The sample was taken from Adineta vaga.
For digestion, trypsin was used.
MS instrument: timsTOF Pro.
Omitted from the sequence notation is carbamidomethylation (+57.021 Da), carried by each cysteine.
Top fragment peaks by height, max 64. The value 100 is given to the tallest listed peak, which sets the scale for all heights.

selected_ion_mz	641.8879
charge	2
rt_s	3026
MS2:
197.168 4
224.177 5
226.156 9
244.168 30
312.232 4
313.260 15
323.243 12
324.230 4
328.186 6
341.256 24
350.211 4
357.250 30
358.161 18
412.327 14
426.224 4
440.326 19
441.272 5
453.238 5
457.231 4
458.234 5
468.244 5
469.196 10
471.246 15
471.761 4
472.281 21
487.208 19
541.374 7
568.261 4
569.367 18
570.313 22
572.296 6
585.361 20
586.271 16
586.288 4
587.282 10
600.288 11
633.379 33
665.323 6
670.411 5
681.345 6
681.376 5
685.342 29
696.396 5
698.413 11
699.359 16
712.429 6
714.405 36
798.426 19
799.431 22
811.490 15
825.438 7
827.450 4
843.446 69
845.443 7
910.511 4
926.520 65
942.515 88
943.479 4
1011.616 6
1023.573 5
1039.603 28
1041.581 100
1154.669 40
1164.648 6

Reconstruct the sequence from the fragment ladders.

Precursor m/z 641.8879, charge 2+, neutral mass 1281.761 Da.

y series | from C-terminus | start H2O + H+ (19.018):
y2 244.168: +225.150 = a gap (could be K + P, in either order)
y3 357.250: +113.082 = L/I
y4 472.281: +115.031 = D
y5 585.361: +113.080 = L/I
y6 714.405: +129.044 = E
y7 843.446: +129.041 = E
y8 942.515: +99.069 = V
y9 1041.581: +99.066 = V
y10 1154.669: +113.088 = L/I
Step from the last y ion to MH+: 128.10 = K

The b-ion series, read from the N-terminus, with a start of 1.007 (one proton):
b 341.256: +340.249 = residues not identified by this step
b 440.326: +99.070 = V
b 569.367: +129.041 = E
b 698.413: +129.046 = E
b 811.490: +113.077 = L/I
b 926.520: +115.030 = D
b 1039.603: +113.083 = L/I
From the last b ion to the whole peptide (MH+, less water): 225.15 = a gap (could be K + P, in either order)

That gives KLVVEELDL{225.150}; these steps do not settle the rest. L is written for L/I.

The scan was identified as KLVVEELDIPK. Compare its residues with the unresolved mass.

PK accounts for the 225.150 gap (calc. 225.148).
Its calculated mass is 1281.754 Da, and the precursor gives 1281.761.

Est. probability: 0.99
Assigned peaks: 224.177 [b(2)-H2O+], 226.156 [y(2)-H2O+], 244.168 [y(2)+], 313.260 [a(3)+], 323.243 [b(3)-H2O+], 324.230 [b(3)-NH3+], 328.186 [int. VVE], 341.256 [b(3)+], 357.250 [y(3)+], 358.161 [int. VEE], 412.327 [a(4)+], 440.326 [b(4)+], 441.272 [int. LVVE], 457.231 [int. VVEE], 471.246 [int. VEEL], 471.761 [y(8)++], 472.281 [y(4)+], 487.208 [int. EELD], 541.374 [a(5)+], 569.367 [b(5)+], 585.361 [y(5)+], 633.379 [prec-NH3++], 670.411 [a(6)+], 681.376 [b(6)-NH3+], 696.396 [y(6)-H2O+], 698.413 [b(6)+], 714.405 [y(6)+], 811.490 [b(7)+], 825.438 [y(7)-H2O+], 843.446 [y(7)+], 926.520 [b(8)+], 942.515 [y(8)+], 1011.616 [a(9)+], 1023.573 [y(9)-H2O+], 1039.603 [b(9)+], 1041.581 [y(9)+], 1154.669 [y(10)+]